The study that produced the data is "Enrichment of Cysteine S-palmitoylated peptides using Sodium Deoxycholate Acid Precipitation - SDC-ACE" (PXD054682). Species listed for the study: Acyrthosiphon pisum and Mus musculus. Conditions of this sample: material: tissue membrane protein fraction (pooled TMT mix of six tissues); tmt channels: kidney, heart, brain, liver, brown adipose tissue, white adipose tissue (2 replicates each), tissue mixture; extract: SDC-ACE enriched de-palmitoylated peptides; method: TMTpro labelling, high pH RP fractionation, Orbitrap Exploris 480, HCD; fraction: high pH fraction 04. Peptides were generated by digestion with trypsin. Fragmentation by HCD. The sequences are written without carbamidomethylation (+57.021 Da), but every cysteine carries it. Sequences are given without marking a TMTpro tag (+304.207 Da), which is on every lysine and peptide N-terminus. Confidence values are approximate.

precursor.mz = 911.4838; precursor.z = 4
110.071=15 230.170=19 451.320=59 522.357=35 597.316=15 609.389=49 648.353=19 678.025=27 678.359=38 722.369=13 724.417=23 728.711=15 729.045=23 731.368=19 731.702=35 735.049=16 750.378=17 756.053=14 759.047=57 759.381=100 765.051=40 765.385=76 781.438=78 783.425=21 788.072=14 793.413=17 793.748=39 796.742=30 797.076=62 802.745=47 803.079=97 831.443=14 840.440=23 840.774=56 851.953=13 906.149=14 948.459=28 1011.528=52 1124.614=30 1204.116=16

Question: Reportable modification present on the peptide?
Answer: No, there is none to report.

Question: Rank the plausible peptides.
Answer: LDDANDAGGKHSLECTLILTEGDSAK 99%

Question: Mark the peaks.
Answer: [(110.071, "immonium H"), (451.320, "y1"), (522.357, "y2"), (597.316, "b12+++"), (609.389, "y3"), (648.353, "b3"), (678.025, "b14+++"), (678.359, "b14+++ isotope"), (724.417, "y4"), (731.368, "b15+++"), (731.702, "b15+++ isotope"), (765.051, "b16+++"), (765.385, "b16+++ isotope"), (781.438, "y5"), (783.425, "b10++"), (802.745, "b17+++"), (803.079, "b17+++ isotope"), (840.440, "b18+++"), (840.774, "b18+++ isotope"), (851.953, "b11++"), (948.459, "b6"), (1011.528, "y7"), (1124.614, "y8")]

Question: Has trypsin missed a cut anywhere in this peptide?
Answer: Yes; the enzyme missed 1, after K10.

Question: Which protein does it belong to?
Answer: DNA topoisomerase 2-beta (Top2b, Q64511, Mus musculus), residues 450 to 475.

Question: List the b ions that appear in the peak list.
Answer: b3, b6, b10, b11, b12, b14, b15, b16, b17 and b18.